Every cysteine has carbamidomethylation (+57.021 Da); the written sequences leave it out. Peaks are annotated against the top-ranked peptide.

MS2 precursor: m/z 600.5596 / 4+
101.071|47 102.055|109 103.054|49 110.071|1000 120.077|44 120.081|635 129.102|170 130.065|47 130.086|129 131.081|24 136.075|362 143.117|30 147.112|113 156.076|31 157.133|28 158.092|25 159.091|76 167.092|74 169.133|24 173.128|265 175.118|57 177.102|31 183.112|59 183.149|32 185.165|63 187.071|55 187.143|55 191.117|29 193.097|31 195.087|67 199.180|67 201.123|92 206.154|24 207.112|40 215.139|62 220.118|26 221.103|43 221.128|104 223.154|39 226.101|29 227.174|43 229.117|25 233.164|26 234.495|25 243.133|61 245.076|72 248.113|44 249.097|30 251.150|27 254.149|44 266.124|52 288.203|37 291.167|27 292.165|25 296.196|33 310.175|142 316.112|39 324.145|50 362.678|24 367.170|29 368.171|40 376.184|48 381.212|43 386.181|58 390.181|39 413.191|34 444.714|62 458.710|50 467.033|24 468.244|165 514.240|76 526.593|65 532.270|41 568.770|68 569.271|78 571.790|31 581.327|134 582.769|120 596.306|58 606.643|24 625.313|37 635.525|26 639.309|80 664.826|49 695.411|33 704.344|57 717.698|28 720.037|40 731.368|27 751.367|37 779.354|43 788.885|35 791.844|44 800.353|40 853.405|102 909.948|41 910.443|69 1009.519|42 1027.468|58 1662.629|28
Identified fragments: 147.112 = y1 +K | 310.175 = y2 +Y | 381.212 = y3 +A | 468.244 = y4 +S | 581.327 = y5 +L | 291.167 = y5++ | 1009.519 = y9 | 717.698 = y19+++ | 386.181 = b3 +TFH | 514.240 = b5 +GA | 1027.468 = b9 | 582.769 = b10++ +H | 639.309 = b11++ +I | 731.368 = b13++ +LA | 788.885 = b14++ +D | 853.405 = b15++ +E | 569.271 = b15+++ | 909.948 = b16++ +L | 129.102 = y1-H2O | 130.086 = y1-NH3 | 292.165 = y2-H2O | 368.171 = b3-H2O | 221.128 = a2 | 596.306 = prec-NH3++++ | 167.092 = int(HG-CO) | 173.128 = int(LS-CO) | 183.112 = int(LS-H2O) | 187.071 = int(AD) | 195.087 = int(HG) | 199.180 = int(IL-CO) | 201.123 = int(LS) | 215.139 = int(EL-CO) | 223.154 = int(HI-CO) | 227.174 = int(IL) | 243.133 = int(EL) | 245.076 = int(DE) | 251.150 = int(HI) | 266.124 = int(QH) | 316.112 = int(ADE) | 367.170 = int(HGAT) | 413.191 = int(HFQ) | 101.071 = Imm-Q | 102.055 = Imm-E | 110.071 = Imm-H | 120.081 = Imm-F | 136.075 = Imm-Y | 910.443 = b16++ M+1
Top hit: TFHGATHFQHILADELLSAYK (high, 99%)
Molecular formula: C111H163N29O31 | Calculated mass: 2398.2070 Da | Mass error: +1.0 ppm | Share of listed intensity explained: 72% | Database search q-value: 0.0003 | Protein: Small ribosomal subunit protein uS7m (bma-mrps-7, A0A0K0JQ59) | Position in protein: 186-206 | Species: Brugia malayi | Neutral mass: 2398.209 Da | Order not shown by the fragments: T1-F2, G4-A5, T6-Q9

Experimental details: Sample species: Brugia malayi. Experimental condition: material: microfilariae; time: microfilariae; treatment: PNGase F deglycosylation in 18O water; extract: total tryptic peptides (no enrichment). Digestion: trypsin. The peptide ions were fragmented by HCD; the mass spectrometer was Q Exactive.